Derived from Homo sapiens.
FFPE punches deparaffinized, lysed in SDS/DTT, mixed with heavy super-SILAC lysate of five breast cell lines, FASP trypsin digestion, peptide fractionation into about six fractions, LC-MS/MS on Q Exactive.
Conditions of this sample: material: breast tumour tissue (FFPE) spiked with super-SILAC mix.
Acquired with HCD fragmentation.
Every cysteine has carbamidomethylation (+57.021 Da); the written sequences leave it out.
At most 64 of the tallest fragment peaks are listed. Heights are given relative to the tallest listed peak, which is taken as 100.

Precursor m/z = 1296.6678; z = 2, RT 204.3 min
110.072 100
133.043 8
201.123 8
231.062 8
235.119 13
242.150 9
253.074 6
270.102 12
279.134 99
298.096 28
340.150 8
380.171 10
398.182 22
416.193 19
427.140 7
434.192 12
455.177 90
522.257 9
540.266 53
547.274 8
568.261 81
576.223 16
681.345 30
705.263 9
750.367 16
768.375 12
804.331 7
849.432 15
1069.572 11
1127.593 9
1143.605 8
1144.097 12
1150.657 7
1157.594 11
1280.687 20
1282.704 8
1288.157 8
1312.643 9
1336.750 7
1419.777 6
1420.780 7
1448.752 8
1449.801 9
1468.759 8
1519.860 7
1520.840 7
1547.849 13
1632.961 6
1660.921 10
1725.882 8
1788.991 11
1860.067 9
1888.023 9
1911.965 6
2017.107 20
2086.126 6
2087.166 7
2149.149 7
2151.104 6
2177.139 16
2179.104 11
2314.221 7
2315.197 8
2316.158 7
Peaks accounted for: 110.072 [Imm-H], 133.043 [Imm-C(cam)], 201.123 [int LS], 231.062 [int DD], 235.119 [int HP], 242.150 [int LQ], 270.102 [int CH-CO], 279.134 [y2], 298.096 [int CH], 340.150 [b3], 398.182 [y3-H2O], 416.193 [y3], 427.140 [int ECH], 455.177 [b4], 540.266 [a5], 568.261 [b5], 576.223 [y4], 681.345 [b6], 705.263 [y5], 750.367 [b7-H2O], 768.375 [b7], 804.331 [y6], 849.432 [b8-H2O], 1069.572 [y19²⁺], 1157.594 [b21²⁺], 1280.687 [b12], 1288.157 [prec-NH3²⁺], 1312.643 [y11], 1420.780 [a14], 1448.752 [b14], 1468.759 [y12], 1547.849 [b15], 1660.921 [b16], 1725.882 [y15], 1788.991 [b17], 1860.067 [a18], 1888.023 [b18], 1911.965 [y17], 2017.107 [b19], 2177.139 [b20], 2314.221 [b21]
Likeliest peptide: (pyro)-QIDDILSVASVRPAVLQVECHPY - firm, 99%
Monoisotopic mass: 2591.3054 Da
Share of listed intensity explained: 82%
Cleavages seen: 16 of 22
Residues whose order the peaks leave open: Q1-D3, A9-V11, P13-A14, P22-Y23